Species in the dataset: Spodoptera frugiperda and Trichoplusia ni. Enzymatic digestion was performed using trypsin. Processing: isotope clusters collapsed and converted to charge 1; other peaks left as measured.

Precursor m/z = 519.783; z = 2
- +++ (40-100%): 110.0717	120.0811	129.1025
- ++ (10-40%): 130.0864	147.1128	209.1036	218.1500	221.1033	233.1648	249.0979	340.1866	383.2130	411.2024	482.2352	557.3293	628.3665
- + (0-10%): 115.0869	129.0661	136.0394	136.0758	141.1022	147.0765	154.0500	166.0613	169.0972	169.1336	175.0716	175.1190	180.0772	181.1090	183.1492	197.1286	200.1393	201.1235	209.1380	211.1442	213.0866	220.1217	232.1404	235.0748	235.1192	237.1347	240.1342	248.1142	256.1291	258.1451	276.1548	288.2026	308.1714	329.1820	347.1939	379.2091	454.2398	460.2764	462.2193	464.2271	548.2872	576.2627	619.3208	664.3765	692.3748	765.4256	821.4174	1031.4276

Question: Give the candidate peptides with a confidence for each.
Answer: SSVHAPLEAK (near certain, 99%)

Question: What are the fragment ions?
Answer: y_1 147.11 | y_2 218.15 | y_3 347.19 | y_4 460.28 | y_5 557.33 | y_6 628.37 | y_7 765.43 | y_7(2+) 383.21 | b_2 175.07 | b_4 411.20 | b_5 482.24 | b_7 692.37 | b_8 821.42 | y_1-H2O 129.10 | y_1-NH3 130.09 | y_2-H2O 200.14 | y_2-NH3 201.12 | y_3-H2O 329.18 | b_3-H2O 256.13 | b_5-H2O 464.23 | a_2 147.08 | a_5 454.24 | a_7 664.38 | int. AP-CO 141.10 | int. AP 169.10 | int. HA-CO 181.11 | int. PL-CO 183.15 | int. HA 209.10 | int. VH-CO 209.14 | int. PL 211.14 | int. VH 237.13 | int. VHA 308.17 | int. PLE 340.19 | imm H 110.07